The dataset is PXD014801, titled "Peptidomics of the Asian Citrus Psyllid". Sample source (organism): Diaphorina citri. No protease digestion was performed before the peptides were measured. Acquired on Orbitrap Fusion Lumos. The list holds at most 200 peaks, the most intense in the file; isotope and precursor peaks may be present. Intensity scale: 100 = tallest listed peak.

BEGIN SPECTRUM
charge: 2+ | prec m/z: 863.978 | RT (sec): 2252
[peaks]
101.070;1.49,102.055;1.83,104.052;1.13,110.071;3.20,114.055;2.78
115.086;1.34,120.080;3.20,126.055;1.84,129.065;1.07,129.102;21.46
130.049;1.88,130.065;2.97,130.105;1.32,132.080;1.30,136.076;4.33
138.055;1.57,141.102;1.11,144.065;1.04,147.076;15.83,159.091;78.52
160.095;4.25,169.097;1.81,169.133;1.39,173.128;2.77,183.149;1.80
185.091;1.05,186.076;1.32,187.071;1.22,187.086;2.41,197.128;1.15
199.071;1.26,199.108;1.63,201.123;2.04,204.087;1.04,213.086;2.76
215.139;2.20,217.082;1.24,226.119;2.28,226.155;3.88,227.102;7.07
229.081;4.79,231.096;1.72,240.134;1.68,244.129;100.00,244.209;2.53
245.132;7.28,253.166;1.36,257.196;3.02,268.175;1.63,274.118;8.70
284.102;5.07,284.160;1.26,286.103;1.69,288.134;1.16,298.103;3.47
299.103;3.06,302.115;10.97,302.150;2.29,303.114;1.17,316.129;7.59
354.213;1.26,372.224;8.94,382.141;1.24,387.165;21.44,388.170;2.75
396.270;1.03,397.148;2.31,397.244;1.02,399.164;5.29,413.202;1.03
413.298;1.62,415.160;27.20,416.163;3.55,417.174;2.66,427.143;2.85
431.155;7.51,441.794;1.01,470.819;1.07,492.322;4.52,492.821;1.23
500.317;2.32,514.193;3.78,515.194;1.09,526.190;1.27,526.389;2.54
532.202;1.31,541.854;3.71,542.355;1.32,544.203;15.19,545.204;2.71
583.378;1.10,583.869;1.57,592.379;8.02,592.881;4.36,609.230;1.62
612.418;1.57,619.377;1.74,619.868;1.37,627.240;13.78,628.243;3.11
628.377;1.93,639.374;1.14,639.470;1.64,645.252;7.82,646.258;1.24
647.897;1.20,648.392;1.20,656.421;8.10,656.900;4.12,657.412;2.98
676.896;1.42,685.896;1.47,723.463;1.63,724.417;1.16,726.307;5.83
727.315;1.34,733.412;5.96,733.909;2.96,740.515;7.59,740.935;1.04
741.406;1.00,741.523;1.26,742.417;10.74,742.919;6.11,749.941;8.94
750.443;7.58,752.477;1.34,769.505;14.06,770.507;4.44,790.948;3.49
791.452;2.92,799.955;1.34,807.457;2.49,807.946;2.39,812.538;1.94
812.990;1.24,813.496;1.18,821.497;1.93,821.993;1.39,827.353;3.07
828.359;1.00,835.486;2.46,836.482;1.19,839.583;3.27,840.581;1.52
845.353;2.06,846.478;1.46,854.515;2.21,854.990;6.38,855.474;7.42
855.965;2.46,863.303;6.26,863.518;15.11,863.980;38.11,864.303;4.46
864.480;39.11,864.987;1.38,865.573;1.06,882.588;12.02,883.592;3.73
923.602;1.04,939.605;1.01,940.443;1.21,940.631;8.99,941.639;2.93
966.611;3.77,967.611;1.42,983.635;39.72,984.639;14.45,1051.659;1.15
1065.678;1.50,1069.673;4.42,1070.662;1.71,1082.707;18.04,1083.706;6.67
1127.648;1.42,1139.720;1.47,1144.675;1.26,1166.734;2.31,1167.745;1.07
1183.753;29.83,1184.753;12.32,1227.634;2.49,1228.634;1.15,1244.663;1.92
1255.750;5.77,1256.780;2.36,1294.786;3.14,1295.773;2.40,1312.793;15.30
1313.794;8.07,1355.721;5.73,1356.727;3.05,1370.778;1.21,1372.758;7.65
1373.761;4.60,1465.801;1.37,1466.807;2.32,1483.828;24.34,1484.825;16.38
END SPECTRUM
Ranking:
1. [+42.0106]-ADWETVTILRKKPQ (confident)
Explained intensity: 77% | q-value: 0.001 | Observed mass: 1725.941 Da
Fragment matches:
147.076 y1
244.129 y2
372.224 y3
500.317 y4
656.421 y5
769.505 y6
882.588 y7
441.794 y7 2+
983.635 y8
492.322 y8 2+
1082.707 y9
541.854 y9 2+
1183.753 y10
592.379 y10 2+
1312.793 y11
656.900 y11 2+
749.941 y12 2+
807.457 y13 2+
114.055 b1
229.081 b2
415.160 b3
544.203 b4
645.252 b5
1227.634 b10
1355.721 b11
1483.828 b12
742.417 b12 2+
790.948 b13 2+
129.065 y1-H2O
130.049 y1-NH3
226.119 y2-H2O
227.102 y2-NH3
354.213 y3-H2O
752.477 y6-NH3
966.611 y8-NH3
1065.678 y9-NH3
1166.734 y10-NH3
583.378 y10-H2O 2+
583.869 y10-NH3 2+
1294.786 y11-H2O
1295.773 y11-NH3
647.897 y11-H2O 2+
740.935 y12-H2O 2+
397.148 b3-H2O
526.190 b4-H2O
627.240 b5-H2O
726.307 b6-H2O
827.353 b7-H2O
940.443 b8-H2O
1465.801 b12-H2O
1466.807 b12-NH3
733.412 b12-H2O 2+
387.165 a3
863.980 prec 2+
173.128 int(TV-CO)
197.128 int(TI-H2O)
201.123 int(TV)
213.086 int(ET-H2O)
215.139 int(TI)
226.155 int(KP)
231.096 int(ET)
257.196 int(KK)
274.118 int(DW-CO)
288.134 int(WE-CO)
302.115 int(DW)
316.129 int(WE)
399.164 int(WET-H2O)
413.298 int(RKK)
417.174 int(WET)
431.155 int(DWE)
532.202 int(DWET)
101.070 imm. Q
102.055 imm. E
159.091 imm. W
160.095 imm. W 13C
245.132 y2 13C
388.170 a3 13C
416.163 b3 13C
492.821 y8 2+ 13C
542.355 y9 2+ 13C
545.204 b4 13C
592.881 y10 2+ 13C
628.243 b5-H2O 13C
646.258 b5 13C
727.315 b6-H2O 13C
733.909 b12-H2O 2+ 13C
742.919 b12 2+ 13C
750.443 y12 2+ 13C
770.507 y6 13C
791.452 b13 2+ 13C
828.359 b7-H2O 13C
864.480 prec 2+ 13C
864.987 prec 2+ 13C2
883.592 y7 13C
967.611 y8-NH3 13C
984.639 y8 13C
1083.706 y9 13C
1167.745 y10-NH3 13C
1184.753 y10 13C
1228.634 b10 13C
1313.794 y11 13C
1356.727 b11 13C
1484.825 b12 13C